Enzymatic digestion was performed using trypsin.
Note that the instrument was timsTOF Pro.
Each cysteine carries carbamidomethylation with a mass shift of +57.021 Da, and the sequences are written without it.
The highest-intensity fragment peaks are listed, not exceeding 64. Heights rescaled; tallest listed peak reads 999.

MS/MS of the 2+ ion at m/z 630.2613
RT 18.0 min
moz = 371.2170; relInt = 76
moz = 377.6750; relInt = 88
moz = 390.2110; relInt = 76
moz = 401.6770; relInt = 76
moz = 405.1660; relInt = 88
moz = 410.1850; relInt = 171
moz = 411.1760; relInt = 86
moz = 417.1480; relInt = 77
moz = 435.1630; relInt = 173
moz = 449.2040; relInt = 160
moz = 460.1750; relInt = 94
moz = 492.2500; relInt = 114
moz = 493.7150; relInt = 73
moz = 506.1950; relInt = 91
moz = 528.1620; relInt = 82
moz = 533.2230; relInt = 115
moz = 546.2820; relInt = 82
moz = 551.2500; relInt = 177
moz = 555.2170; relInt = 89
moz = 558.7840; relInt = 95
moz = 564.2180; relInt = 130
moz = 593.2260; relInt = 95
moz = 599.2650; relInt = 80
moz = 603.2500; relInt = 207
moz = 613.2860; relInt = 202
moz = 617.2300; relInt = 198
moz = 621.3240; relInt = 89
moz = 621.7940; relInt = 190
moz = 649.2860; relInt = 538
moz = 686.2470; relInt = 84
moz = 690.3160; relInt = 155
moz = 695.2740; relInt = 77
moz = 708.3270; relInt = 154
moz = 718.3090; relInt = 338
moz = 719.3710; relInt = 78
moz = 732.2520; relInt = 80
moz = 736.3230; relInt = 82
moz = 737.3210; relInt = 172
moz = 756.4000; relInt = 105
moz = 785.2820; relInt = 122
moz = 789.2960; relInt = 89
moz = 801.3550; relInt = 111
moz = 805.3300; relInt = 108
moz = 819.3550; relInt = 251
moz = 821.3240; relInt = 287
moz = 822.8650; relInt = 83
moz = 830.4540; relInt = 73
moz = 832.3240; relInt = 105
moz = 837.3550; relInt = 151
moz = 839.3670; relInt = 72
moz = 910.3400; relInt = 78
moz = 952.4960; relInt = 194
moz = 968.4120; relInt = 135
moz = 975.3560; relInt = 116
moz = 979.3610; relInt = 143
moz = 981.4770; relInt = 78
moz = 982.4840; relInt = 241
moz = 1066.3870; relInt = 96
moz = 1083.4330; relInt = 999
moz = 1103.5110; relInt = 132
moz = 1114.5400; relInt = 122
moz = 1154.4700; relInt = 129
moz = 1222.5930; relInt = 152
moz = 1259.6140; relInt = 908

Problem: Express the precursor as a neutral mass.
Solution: Take the m/z, subtract 1.00728, multiply what remains by 2, and you get 1258.508 Da.

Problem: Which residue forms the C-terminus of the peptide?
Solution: Serine (S)

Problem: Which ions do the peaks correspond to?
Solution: b10 at 1083.4330; b6 at 649.2860; b7-H2O at 718.3090; b8-H2O at 819.3550; b4 at 449.2040; a7 at 708.3270; b8 at 837.3550; y10-H2O at 979.3610; b9 at 968.4120; b11 at 1154.4700; y6-H2O at 593.2260; y5-H2O at 506.1950; b7 at 736.3230

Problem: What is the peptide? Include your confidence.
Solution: VYADAESTMDAS [99%]

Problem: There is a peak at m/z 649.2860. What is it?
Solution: The ion at m/z 649.2860 is b6, corresponding to the first 6 residues (VYADAE), charge 1+.